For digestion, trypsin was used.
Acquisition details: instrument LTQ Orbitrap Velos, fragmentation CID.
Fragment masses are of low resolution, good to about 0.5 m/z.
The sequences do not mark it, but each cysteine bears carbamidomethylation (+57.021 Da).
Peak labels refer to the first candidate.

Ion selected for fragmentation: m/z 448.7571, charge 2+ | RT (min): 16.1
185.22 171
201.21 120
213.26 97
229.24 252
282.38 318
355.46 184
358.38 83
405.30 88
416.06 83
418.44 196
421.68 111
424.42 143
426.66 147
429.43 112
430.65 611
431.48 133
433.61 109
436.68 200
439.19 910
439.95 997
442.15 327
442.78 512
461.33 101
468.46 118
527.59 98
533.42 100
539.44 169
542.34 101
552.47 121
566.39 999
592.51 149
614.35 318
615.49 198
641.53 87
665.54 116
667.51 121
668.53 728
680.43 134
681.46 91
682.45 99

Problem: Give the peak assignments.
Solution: 185.22 [y1 +R[Label:13C(6)15N(4)]] | 355.46 [y3 +VA] | 468.46 [y4 +I] | 539.44 [y5 +A] | 668.53 [y6 +E] | 229.24 [b2 +VE] | 358.38 [b3 +E] | 429.43 [b4 +A] | 542.34 [b5 +I] | 641.53 [b6 +V] | 201.21 [a2] | 439.95 [p-H2O++]

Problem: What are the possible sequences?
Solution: {"VEEAIVAR[Label:13C(6)15N(4)]": "confident, 99%"}

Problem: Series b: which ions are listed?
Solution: b2, b3, b4, b5 and b6.